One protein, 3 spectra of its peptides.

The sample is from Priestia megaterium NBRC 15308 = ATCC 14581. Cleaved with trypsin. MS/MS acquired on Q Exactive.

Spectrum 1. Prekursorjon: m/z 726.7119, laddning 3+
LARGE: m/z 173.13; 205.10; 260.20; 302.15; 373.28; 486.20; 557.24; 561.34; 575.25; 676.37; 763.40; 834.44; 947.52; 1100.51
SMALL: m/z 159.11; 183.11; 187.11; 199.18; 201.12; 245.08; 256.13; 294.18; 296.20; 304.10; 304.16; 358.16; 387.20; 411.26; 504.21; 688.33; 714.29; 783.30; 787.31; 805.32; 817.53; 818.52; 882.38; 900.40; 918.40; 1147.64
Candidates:
1. VSSASEDELLSILASDGMLIK, 99%
Fragment ions:
159.11  a2
173.13  LS-CO internal
183.11  LS-H2O internal
187.11  b2
201.12  LS internal
245.08  ED internal
256.13  b3-H2O
260.20  y2
302.15  GML internal
304.10  DGM internal
358.16  DEL internal
373.28  y3
561.34  y5
676.37  y6
763.40  y7
787.31  b8-H2O
805.32  b8
834.44  y8
900.40  b9-H2O
918.40  b9
947.52  y9
1100.51  b11-H2O
1147.64  y11

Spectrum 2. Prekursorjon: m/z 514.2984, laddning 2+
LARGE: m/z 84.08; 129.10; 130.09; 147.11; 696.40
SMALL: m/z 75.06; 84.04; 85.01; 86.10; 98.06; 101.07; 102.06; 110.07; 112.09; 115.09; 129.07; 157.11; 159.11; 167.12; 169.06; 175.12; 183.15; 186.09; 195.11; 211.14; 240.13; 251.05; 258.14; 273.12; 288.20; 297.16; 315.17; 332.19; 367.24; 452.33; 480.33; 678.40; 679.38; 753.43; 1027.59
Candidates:
1. RPLLTDGQK, 99%
Fragment ions:
84.04  imm Q-NH3
84.08  imm K-NH3
86.10  imm L/I
101.07  imm Q
112.09  imm R-NH3
129.10  y1-H2O
130.09  y1-NH3
147.11  y1
258.14  y2-NH3
315.17  y3-NH3
332.19  y3
367.24  b3
452.33  a4
480.33  b4
678.40  b6-H2O
679.38  b6-NH3
696.40  b6
753.43  b7
1027.59  p

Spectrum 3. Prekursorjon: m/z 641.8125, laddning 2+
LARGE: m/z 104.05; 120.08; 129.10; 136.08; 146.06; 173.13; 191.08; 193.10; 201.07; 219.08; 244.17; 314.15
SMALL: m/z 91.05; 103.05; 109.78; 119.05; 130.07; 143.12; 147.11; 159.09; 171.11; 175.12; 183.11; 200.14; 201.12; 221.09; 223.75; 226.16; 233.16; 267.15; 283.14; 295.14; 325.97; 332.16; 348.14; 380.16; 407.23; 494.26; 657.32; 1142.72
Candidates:
1. MSLFFYSYPK, 99%
Fragment ions:
104.05  imm M
120.08  imm F
129.10  y1-H2O
136.08  imm Y
147.11  y1
173.13  SL-CO internal
183.11  SL-H2O internal
191.08  a2
201.07  b2-H2O
201.12  SL internal
219.08  b2
226.16  y2-H2O
244.17  y2
267.15  FF-CO internal
295.14  FF internal
314.15  b3-H2O
332.16  b3
407.23  y3
494.26  y4
657.32  y5

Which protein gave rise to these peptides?
Transcriptional regulator, Spx/MgsR family protein (BG04_1994, A0A0B6AK15).

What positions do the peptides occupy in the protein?
MSLFFYSYPK (1-10), VSSASEDELLSILASDGMLIK (74-94), RPLLTDGQK (95-103).

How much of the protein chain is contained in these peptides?
Of 118 residues, they cover 40 (34%).